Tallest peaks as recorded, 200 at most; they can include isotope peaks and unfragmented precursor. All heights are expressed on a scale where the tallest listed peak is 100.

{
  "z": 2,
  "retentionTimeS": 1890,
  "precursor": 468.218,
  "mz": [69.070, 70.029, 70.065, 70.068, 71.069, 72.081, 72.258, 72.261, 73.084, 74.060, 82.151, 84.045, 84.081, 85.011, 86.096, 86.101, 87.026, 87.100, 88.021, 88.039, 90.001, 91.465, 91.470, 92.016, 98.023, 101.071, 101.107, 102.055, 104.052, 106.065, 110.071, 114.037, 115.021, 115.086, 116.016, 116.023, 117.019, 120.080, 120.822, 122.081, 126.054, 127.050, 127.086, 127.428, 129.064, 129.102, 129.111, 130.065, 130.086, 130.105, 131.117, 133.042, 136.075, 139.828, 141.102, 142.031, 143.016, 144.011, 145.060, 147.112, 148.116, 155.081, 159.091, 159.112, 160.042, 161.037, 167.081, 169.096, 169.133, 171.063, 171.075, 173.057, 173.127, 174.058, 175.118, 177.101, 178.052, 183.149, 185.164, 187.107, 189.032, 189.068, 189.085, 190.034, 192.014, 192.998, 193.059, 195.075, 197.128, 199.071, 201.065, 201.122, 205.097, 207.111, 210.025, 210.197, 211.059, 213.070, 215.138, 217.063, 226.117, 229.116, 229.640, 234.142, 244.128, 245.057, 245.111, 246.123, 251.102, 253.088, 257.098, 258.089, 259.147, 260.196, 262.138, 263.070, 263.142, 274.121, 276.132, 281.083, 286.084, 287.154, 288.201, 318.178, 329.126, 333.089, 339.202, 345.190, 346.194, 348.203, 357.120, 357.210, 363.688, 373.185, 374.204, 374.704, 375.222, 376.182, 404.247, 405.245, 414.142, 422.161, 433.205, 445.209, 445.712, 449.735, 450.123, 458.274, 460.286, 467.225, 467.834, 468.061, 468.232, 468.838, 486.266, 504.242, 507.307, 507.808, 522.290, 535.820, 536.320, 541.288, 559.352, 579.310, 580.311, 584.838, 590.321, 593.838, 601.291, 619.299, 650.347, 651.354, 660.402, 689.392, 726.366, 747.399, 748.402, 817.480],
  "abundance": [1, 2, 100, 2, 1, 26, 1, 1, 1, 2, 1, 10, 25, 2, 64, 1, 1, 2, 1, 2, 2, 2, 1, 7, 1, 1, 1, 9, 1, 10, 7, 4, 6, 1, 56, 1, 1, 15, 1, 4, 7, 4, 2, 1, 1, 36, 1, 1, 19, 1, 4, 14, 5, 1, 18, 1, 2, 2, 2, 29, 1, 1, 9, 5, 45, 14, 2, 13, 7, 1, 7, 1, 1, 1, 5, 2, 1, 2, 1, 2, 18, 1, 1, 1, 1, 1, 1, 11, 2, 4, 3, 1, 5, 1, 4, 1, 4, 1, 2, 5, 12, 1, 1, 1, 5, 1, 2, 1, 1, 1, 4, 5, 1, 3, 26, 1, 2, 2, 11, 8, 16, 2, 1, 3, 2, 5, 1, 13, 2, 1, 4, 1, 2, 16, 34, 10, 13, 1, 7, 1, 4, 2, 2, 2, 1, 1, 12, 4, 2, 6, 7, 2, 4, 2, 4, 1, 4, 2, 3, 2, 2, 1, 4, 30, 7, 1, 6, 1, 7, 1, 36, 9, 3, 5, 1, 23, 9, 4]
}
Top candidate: [Formyl]-C[Carbamidomethyl]PAGFIDK (good, 90%)
Theoretical neutral mass: 934.4219 Da
Matched intensity: 59%
Backbone bonds with an ion: 7 of 7
Protein match: Protein delta homolog 1 (DLK1, P80370)
Order not shown by the fragments: none
Assigned peaks: 147.112 [y1], 262.138 [y2], 375.222 [y3], 522.290 [y4], 579.310 [y5], 650.347 [y6], 747.399 [y7], 374.204 [y7^2], 189.032 [b1], 286.084 [b2], 357.120 [b3], 414.142 [b4], 129.102 [y1-H2O], 130.086 [y1-NH3], 244.128 [y2-H2O], 245.111 [y2-NH3], 357.210 [y3-H2O], 161.037 [a1], 258.089 [a2], 329.126 [a3], 101.071 [internal AG-CO], 129.064 [internal AG], 141.102 [internal PA-CO], 169.096 [internal PA], 177.101 [internal GF-CO], 201.122 [internal ID-CO], 205.097 [internal GF], 226.117 [internal PAG], 229.116 [internal ID], 276.132 [internal AGF], 318.178 [internal GFI], 373.185 [internal PAGF], 376.182 [internal FID], 433.205 [internal GFID], 486.266 [internal PAGFI], 601.291 [internal PAGFID], 70.065 [P immonium], 84.081 [K-NH3 immonium], 86.096 [L/I immonium], 88.039 [D immonium], 101.107 [K immonium], 120.080 [F immonium], 133.042 [C(cam) immonium], 71.069 [P immonium 13C], 87.100 [L/I immonium 13C], 148.116 [y1 13C], 190.034 [b1 13C], 263.142 [y2 13C], 374.704 [y7^2 13C], 580.311 [y5 13C], 651.354 [y6 13C], 748.402 [y7 13C]

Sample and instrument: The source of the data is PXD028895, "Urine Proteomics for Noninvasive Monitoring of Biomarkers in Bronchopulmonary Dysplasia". Source organism: Homo sapiens. Conditions of this sample: material: urine; time: within 72 hours of birth; extract: MStern Blotting tryptic digest. Protease: trypsin. Mass spectrometer Q Exactive, fragmentation HCD.